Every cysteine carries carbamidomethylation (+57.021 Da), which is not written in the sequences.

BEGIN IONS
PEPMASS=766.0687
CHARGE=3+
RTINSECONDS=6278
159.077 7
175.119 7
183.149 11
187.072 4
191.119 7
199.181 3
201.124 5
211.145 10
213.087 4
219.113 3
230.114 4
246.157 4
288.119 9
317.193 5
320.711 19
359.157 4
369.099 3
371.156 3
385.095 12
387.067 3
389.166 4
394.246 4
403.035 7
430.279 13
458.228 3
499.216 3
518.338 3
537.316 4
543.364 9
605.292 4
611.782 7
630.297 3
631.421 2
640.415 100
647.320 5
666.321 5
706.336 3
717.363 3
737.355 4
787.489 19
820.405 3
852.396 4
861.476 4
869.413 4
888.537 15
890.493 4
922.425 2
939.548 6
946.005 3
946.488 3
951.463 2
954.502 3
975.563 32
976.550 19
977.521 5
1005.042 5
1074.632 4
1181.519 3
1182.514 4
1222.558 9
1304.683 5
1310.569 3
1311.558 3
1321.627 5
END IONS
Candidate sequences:
* TGETQSLFKDDVSTFPLIAAR (99%)
Molecular formula: C102H162N26O34; Error: +4.2 ppm; Explained intensity: 70%; Observed mass: 2295.184 Da; Order taken from the database: T1-G2, S6-K9
Ion assignments: {"b2+": 159.077, "y1+": 175.119, "internal PL-CO": 183.149, "internal GE": 187.072, "internal SL": 201.124, "internal PL": 211.145, "internal TQ": 230.114, "y2+": 246.157, "b3+": 288.119, "y3+": 317.193, "y6++": 320.711, "internal ETQ": 359.157, "b4-H2O+": 371.156, "b4+": 389.166, "y7++": 394.246, "y4+": 430.279, "internal KDDV": 458.228, "b5-H2O+": 499.216, "y5+": 543.364, "b11++": 611.782, "y6+": 640.415, "y7+": 787.489, "y8+": 888.537, "y16++": 890.493, "y17-NH3++": 946.005, "y9+": 975.563, "y18++": 1005.042, "y10+": 1074.632, "b11+": 1222.558, "y12+": 1304.683, "b12+": 1321.627}

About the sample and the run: The material is from Homo sapiens. Experimental condition: treatment: SP1 motif DNA; method: label-free. Enzymatic digestion was performed using trypsin. Fragmentation method: HCD.